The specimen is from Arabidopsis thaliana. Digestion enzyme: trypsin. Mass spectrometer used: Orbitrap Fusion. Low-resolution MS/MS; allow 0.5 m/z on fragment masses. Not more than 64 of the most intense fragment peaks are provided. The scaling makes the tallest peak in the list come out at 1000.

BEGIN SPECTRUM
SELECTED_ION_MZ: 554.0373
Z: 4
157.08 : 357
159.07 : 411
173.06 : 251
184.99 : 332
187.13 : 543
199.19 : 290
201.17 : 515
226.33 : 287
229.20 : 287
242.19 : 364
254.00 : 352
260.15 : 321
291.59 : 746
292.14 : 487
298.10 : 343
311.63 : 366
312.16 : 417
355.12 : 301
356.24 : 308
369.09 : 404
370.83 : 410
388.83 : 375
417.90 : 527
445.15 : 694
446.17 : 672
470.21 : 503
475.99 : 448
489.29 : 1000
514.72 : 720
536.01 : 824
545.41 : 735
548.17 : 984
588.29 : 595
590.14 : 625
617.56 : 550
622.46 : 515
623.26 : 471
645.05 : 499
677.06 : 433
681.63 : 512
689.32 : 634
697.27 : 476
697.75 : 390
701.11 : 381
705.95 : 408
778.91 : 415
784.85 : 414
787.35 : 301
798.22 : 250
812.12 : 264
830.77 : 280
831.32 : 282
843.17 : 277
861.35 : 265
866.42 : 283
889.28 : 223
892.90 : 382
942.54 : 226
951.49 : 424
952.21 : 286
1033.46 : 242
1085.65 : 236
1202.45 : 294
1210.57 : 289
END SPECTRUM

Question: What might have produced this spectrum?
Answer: DRPPSSYSLKMESFNTLLK
Assignment confidence: 99%
Runners-up: none

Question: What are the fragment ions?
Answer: 242.19 y2-18, 260.15 y2, 369.09 b3, 588.29 y5, 705.95 y12^2+, 787.35 y13^2+, 831.32 y14^2+, 861.35 b15-18^2+, 951.49 y8, 1210.57 y10

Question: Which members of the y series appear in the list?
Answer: y2, y5, y8, y10, y12, y13 and y14.

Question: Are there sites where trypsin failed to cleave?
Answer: 1, C-terminal to K10.